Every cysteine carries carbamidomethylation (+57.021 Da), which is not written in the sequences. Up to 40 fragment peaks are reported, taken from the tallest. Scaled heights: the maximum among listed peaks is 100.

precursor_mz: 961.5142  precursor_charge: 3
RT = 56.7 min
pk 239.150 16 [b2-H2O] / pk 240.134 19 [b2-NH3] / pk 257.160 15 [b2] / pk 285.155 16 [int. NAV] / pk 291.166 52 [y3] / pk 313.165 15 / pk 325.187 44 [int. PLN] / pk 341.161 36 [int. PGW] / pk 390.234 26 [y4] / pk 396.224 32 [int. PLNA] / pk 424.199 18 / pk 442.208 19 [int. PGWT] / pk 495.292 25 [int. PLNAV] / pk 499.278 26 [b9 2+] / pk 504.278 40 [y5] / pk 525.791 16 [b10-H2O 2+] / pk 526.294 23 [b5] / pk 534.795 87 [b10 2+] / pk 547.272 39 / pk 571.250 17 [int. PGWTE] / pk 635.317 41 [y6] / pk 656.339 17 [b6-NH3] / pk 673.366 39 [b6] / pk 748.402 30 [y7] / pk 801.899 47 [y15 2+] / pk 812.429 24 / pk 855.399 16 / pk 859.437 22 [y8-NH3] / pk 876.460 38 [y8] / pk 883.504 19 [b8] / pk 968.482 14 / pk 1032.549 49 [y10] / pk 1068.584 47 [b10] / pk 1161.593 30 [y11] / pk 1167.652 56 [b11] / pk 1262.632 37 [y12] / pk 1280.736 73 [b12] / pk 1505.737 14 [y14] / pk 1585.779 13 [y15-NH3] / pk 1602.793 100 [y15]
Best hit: KQPATFPLNAVIPGWTEGVQLMNVGSK (secure, 99%)
Precursor mass error: +1.6 ppm
Bond coverage: 18 of 26
Precursor neutral mass: 2881.521 Da
Order not fixed by the main ion series: K1-Q2, P3-T5, P7-L8, G14-W15, G18-V19, G25-K27

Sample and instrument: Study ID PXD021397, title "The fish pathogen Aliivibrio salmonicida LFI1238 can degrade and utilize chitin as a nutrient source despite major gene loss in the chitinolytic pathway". Taxon: Aliivibrio salmonicida LFI1238. Recorded for this sample: strain: LFI1238; medium: minimal medium with 1% beta-chitin as sole carbon source; time: mid-exponential phase. The digesting enzyme was trypsin. Instrument and fragmentation method: Q Exactive, HCD.